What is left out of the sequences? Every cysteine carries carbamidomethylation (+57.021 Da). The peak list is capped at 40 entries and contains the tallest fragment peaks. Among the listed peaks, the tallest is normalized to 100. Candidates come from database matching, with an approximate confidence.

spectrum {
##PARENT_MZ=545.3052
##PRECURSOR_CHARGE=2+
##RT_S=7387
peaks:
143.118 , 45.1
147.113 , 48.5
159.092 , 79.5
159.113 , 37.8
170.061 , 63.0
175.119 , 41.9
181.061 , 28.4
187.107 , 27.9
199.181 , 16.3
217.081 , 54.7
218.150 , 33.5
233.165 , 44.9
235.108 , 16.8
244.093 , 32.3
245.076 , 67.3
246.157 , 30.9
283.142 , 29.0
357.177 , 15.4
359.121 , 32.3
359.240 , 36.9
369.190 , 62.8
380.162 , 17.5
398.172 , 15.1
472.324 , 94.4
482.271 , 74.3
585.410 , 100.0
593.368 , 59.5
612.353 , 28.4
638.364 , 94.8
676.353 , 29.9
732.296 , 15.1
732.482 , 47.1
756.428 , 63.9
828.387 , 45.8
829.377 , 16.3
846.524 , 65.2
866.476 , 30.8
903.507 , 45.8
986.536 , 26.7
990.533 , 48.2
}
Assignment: VSFYSFIVK
Match confidence: near certain
PTMs: none; Chemical formula: C55H80N10O13; Calculated monoisotopic mass: 1088.5906 Da; Bonds covered: 5 of 8
Fragment annotation: 756.43 (y6+); 593.37 (y5+); 147.11 (y1+); 990.53 (y8+); 903.51 (y7+); 159.11 (a2+); 187.11 (b2+)

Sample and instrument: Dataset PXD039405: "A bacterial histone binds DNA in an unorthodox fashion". The sample: organism: Bdellovibrio bacteriovorus; material: cells; extract: whole cell extract; method: Q Exactive, HCD, 120 min gradient. Protease used: trypsin. Peptides were fragmented with HCD.